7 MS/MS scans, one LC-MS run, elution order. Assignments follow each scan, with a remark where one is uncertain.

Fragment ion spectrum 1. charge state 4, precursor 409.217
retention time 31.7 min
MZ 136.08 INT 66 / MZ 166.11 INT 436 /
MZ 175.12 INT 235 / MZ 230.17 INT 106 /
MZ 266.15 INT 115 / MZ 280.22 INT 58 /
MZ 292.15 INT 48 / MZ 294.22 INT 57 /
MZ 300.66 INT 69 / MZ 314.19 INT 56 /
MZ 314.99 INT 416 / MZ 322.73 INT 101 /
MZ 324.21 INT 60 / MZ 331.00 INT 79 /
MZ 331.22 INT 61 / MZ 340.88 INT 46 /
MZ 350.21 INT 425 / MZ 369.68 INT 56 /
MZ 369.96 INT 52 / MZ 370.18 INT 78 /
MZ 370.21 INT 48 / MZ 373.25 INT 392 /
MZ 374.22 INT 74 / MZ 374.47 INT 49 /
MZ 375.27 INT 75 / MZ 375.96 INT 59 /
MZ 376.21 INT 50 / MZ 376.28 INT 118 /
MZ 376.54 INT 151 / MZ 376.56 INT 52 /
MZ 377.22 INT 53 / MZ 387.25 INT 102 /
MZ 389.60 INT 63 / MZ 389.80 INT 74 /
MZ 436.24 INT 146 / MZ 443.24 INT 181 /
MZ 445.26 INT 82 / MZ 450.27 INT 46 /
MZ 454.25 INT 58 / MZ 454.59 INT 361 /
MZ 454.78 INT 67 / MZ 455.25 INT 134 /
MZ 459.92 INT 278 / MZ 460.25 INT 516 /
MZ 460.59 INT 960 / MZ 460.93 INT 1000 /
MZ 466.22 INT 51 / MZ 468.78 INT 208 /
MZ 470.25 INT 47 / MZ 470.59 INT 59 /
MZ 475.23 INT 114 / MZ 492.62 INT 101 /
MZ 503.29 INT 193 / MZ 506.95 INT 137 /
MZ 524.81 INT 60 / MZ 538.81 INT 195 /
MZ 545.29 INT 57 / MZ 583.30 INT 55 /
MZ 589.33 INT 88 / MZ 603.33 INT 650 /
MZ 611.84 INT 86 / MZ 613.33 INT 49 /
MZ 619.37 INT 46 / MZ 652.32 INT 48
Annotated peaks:
136.08  Imm-Y
166.11  y2(2+)
175.12  y1
230.17  tag ion
266.15  y4(2+)
294.22  b1(2+)
300.66  y5-H3PO4(2+)
314.19  y2-NH3
322.73  b2(2+)
331.22  y2
387.25  b3(2+)
443.24  y3-NH3
468.78  b4(2+)
475.23  y8-H3PO4(2+)
503.29  b5-H3PO4(2+)
538.81  b6-H3PO4(2+)
545.29  precursor(3+)
603.33  b7-H3PO4(2+)
652.32  b7(2+)
Assignment: (+229.16)-K(+229.16)GEYS(+79.97)AERR
Confidence in the match: confident, 99%
Elemental formula: C61[13C]8H115N18[15N]2O23P; Protein match: RNA-binding protein, putative (PF3D7_1004400, Q8IJZ3); Protein positions: 9-17; Organism: Plasmodium falciparum

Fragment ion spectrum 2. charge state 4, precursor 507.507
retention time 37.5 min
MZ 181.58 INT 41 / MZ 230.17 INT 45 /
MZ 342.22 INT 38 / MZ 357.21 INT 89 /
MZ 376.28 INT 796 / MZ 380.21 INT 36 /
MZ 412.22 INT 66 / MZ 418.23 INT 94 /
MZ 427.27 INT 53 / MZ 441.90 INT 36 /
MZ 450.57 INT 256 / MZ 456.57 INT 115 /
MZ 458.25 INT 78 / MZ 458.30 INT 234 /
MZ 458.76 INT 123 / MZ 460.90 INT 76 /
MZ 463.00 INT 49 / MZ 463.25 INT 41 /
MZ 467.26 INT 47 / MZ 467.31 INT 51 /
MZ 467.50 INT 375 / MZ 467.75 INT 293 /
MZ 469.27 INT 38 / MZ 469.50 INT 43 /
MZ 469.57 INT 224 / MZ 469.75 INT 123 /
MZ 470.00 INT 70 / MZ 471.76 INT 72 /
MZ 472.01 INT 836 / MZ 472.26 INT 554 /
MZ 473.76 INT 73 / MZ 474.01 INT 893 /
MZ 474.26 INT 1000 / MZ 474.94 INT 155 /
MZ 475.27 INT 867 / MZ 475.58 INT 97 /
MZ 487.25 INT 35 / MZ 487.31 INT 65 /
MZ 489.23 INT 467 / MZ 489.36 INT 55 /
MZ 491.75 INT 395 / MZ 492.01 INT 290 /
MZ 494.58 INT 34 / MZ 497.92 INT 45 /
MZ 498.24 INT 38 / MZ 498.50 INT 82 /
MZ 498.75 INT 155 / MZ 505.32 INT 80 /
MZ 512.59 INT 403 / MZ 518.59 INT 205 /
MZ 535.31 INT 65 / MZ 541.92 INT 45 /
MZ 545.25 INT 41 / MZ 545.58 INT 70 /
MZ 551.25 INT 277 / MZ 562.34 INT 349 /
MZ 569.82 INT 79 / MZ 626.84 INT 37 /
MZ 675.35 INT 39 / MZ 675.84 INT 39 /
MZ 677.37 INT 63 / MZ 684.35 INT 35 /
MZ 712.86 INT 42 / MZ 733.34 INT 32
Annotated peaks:
230.17  tag ion
357.21  b5(3+)
376.28  y1
427.27  b3(2+)
487.31  y2-H2O
489.23  b8(3+)
505.32  y2
535.31  b5(2+)
551.25  b10(3+)
562.34  y3
569.82  b6-H3PO4(2+)
626.84  b7-H3PO4(2+)
677.37  y4
684.35  b8-H3PO4(2+)
712.86  b9-H3PO4(2+)
733.34  b8(2+)
Assignment: (+229.16)-EK(+229.16)HDTS(+79.97)NDGEK(+229.16)
Confidence in the match: probable, 90%
Could also be: (+229.16)-EK(+229.16)HDT(+79.97)SNDGEK(+229.16), unlikely, 10%
Elemental formula: C73[13C]12H139N19[15N]3O32P; Protein match: WD repeat-containing protein, putative (PF3D7_1228800, Q8I5D0); Protein positions: 1591-1601; Organism: Plasmodium falciparum

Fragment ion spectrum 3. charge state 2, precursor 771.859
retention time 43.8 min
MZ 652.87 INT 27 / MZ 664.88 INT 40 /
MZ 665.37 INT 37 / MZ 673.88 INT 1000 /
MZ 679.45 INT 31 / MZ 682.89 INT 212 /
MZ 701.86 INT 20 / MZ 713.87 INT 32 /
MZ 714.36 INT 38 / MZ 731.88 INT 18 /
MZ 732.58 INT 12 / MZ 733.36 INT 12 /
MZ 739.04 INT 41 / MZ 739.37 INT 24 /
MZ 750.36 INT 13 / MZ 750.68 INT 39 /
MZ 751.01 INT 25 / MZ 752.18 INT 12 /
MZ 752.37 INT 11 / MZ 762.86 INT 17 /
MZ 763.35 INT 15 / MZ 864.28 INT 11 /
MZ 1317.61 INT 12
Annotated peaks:
679.45  y3
762.86  precursor-H2O(2+)
763.35  precursor-NH3(2+)
864.28  b5
Assignment: (+229.16)-NAS(+79.97)S(+79.97)DFK(+229.16)R
Confidence in the match: possible, 60%
Could also be: another sequence or form, possible, 40%

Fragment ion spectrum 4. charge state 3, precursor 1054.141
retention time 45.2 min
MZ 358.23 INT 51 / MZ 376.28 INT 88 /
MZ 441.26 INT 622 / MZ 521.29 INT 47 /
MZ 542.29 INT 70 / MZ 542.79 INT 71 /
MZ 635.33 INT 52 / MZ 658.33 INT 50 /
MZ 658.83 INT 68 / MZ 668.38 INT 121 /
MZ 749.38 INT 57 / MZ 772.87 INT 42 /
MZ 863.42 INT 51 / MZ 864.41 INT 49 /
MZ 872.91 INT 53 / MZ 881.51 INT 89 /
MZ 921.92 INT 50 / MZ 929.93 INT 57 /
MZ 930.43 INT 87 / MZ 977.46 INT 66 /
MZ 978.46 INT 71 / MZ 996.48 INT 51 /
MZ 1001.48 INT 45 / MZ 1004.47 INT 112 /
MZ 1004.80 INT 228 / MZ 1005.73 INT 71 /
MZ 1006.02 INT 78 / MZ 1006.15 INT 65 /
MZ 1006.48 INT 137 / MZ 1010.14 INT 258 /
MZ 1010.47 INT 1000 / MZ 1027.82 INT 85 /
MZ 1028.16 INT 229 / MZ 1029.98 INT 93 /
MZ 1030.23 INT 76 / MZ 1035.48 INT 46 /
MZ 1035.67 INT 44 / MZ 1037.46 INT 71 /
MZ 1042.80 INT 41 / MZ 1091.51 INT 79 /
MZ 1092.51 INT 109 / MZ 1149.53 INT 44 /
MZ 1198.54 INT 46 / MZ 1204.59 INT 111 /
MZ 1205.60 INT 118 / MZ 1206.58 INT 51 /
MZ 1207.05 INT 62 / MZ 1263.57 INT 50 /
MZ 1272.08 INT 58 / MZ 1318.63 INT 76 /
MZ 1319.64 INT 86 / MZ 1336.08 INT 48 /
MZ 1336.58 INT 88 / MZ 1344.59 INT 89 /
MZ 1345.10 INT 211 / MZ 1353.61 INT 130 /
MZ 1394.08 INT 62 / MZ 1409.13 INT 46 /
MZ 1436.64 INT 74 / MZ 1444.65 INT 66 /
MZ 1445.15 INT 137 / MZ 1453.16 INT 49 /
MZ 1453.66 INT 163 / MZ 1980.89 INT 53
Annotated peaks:
358.23  b1
376.28  y1
441.26  y5(2+)
521.29  b2
542.29  y7(2+)
542.79  y7(2+)+i
635.33  b3
658.33  y9-H3PO4(2+)
658.83  y9-H3PO4(2+)+i
668.38  y3
749.38  b4
863.42  b5
872.91  y13-H3PO4(2+)
881.51  y5
929.93  y14-H3PO4(2+)
930.43  y14-H3PO4(2+)+i
977.46  b6
978.46  b6+i
1091.51  b7
1204.59  b8
1205.60  b8+i
1318.63  b9
1319.64  b9+i
Assignment: (+229.16)-QYNNNNNINSNNNYS(+79.97)SDGRYEK(+229.16)
Confidence in the match: likely, 75%
Could also be: (+229.16)-QYNNNNNINSNNNYSS(+79.97)DGRYEK(+229.16), unlikely, 15%; (+229.16)-QYNNNNNINS(+79.97)NNNYSSDGRYEK(+229.16), unlikely, 10%
Protein match: Vacuolar protein sorting-associated protein 45 (PF3D7_0216400, O96243); Protein positions: 198-219; Organism: Plasmodium falciparum

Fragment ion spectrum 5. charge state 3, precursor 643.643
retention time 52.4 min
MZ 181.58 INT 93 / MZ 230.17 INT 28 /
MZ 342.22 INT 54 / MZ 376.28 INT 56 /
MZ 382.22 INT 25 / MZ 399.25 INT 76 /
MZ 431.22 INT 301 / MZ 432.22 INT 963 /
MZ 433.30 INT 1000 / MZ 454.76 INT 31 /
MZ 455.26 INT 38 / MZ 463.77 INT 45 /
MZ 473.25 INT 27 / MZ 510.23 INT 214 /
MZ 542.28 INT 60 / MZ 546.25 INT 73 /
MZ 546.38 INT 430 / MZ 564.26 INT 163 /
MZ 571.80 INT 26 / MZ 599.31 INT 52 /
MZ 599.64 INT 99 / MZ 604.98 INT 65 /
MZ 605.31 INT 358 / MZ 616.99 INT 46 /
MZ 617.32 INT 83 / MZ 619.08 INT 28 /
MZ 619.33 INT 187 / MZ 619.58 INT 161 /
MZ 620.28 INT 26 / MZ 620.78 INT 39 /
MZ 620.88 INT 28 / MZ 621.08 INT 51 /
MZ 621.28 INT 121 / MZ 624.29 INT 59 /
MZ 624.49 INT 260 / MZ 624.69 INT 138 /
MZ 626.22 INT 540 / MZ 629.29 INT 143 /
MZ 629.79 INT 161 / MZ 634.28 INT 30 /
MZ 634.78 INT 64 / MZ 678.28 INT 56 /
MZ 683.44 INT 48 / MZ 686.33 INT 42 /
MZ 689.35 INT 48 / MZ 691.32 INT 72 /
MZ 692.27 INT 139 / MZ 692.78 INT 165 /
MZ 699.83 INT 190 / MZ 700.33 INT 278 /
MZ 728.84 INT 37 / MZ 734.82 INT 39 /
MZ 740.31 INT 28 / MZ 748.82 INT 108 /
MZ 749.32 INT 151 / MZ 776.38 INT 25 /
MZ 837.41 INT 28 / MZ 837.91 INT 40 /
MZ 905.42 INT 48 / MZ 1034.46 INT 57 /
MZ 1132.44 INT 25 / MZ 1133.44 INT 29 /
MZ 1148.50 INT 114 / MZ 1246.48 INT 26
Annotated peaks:
230.17  tag ion
342.22  y4(2+)
376.28  y1
399.25  y5(2+)
433.30  y2
454.76  y6-H2O(2+)
455.26  y6-NH3(2+)
463.77  y6(2+)
473.25  b3
542.28  b4-H3PO4
546.38  y3
571.80  y8(2+)
683.44  y4
689.35  b5-H3PO4
692.27  b10(2+)
692.78  b10(2+)+i
699.83  b11-H3PO4(2+)
700.33  b11-H3PO4(2+)+i
728.84  y10(2+)
740.31  b11-NH3(2+)
748.82  b11(2+)
749.32  b11(2+)+i
776.38  b6-H3PO4
905.42  b7-H3PO4
1034.46  b8-H3PO4
1132.44  b8
1133.44  b8+i
1148.50  b9-H3PO4
1246.48  b9
Assignment: (+229.16)-GGES(+79.97)FSEENHIGK(+229.16)
Confidence in the match: probable, 95%
Elemental formula: C74[13C]8H128N19[15N]2O30P; Protein match: Regulator of chromosome condensation, putative (PF3D7_0418600, Q8I1Q1); Protein positions: 1249-1261; Organism: Plasmodium falciparum

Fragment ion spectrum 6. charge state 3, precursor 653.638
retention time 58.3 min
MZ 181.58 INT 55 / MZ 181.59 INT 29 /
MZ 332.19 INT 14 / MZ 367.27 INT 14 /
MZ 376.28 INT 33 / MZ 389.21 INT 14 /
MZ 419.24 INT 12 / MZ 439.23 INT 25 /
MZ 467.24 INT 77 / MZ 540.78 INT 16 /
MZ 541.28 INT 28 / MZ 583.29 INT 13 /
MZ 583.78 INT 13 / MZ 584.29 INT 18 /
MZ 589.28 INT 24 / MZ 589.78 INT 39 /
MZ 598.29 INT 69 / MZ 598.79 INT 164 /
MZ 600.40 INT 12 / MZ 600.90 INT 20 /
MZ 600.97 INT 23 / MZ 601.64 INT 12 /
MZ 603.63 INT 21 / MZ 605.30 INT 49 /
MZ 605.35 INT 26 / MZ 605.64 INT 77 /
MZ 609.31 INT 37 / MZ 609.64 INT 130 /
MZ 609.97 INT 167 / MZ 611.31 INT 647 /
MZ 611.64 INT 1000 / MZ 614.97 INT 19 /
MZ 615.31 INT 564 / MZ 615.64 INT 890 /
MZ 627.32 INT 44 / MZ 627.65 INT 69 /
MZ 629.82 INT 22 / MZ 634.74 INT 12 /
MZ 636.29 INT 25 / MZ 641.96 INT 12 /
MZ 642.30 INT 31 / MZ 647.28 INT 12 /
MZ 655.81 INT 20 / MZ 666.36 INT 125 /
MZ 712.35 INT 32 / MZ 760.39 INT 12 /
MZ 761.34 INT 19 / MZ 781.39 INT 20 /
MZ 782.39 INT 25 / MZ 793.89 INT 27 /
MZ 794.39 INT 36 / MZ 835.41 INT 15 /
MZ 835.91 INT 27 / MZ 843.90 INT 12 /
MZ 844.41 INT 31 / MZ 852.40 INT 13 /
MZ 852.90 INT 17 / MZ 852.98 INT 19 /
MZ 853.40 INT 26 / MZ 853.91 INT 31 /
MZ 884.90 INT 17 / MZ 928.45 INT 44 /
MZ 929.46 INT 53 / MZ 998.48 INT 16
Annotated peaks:
332.19  b3(2+)
389.21  b4(2+)
439.23  y3
467.24  b6-H3PO4(2+)
540.78  b7-H3PO4(2+)
598.29  b8-H3PO4(2+)
647.28  b8(2+)
666.36  y5
760.39  b4-NH3
781.39  y6
843.90  b12-H3PO4(2+)
928.45  y7
Assignment: (+229.16)-NYRNSS(+79.97)FDNIYTR
Confidence in the match: likely, 70%
Could also be: (+229.16)-NYRNS(+79.97)SFDNIYTR, unlikely, 20%
Protein match: Metacaspase-2 (MCA2, Q8IL84); Protein positions: 281-293; Organism: Plasmodium falciparum

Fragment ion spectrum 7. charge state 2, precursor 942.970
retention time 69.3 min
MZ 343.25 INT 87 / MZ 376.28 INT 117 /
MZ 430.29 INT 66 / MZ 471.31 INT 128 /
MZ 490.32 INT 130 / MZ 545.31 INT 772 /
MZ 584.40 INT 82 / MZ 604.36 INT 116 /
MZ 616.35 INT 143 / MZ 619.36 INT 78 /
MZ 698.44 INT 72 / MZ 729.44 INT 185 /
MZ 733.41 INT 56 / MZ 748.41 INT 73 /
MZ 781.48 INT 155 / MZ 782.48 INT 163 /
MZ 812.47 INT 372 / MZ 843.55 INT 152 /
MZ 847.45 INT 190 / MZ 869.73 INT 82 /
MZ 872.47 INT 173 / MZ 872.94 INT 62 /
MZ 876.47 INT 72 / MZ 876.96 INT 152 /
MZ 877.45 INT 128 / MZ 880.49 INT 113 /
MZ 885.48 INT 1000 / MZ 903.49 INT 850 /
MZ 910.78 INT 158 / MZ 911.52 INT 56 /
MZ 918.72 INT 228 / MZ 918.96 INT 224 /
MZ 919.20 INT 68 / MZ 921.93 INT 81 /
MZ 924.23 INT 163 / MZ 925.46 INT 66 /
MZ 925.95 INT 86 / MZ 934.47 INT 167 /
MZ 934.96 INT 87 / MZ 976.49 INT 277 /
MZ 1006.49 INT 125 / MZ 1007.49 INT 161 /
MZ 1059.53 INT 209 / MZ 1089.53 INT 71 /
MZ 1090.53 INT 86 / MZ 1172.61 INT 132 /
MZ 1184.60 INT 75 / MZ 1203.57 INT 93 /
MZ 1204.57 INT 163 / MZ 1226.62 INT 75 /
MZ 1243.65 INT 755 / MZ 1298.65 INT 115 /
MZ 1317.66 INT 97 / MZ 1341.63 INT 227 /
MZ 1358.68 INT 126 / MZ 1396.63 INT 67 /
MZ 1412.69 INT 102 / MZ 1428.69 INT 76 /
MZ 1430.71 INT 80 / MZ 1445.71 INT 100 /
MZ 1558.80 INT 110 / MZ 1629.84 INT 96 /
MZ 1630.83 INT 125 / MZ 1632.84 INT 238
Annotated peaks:
343.25  b1
376.28  y1
471.31  b2
490.32  y2
584.40  b3
619.36  y3
698.44  b4
748.41  y4
781.48  b5-H3PO4
877.45  y5
934.47  precursor-NH3(2+)
1006.49  y6
1089.53  y7-H3PO4
1090.53  y7-H3PO4+i
1203.57  y8-H3PO4
1396.63  y9-H2O
Assignment: (+229.16)-IQINT(+79.97)EEEENK(+229.16)
Confidence in the match: probable, 90%
Elemental formula: C71[13C]8H132N17[15N]2O31P; Protein match: Mediator of RNA polymerase II transcription subunit 10, putative (PF3D7_0707600, Q8IC13); Protein positions: 13-23; Organism: Plasmodium falciparum

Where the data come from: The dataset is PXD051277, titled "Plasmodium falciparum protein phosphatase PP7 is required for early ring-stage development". The sample was sourced from Plasmodium falciparum 3D7. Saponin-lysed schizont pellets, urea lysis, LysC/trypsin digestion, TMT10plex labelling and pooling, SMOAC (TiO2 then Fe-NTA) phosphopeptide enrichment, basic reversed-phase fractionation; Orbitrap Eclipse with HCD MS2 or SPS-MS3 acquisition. Conditions of this sample: strain: 3D7 DiCre PP7-HA:loxP; material: schizonts (saponin-lysed parasite pellet); medium: RPMI 1640 with Albumax II in human erythrocytes; extract: SMOAC phosphopeptide enrichment, basic reversed-phase fractionation; tmt channels: vehicle (DMSO) vs rapamycin-induced PP7 disruption, 5 each; fraction: fraction 4. Enzyme used for proteolysis: trypsin. Mass spectrometer Orbitrap Eclipse, fragmentation CID.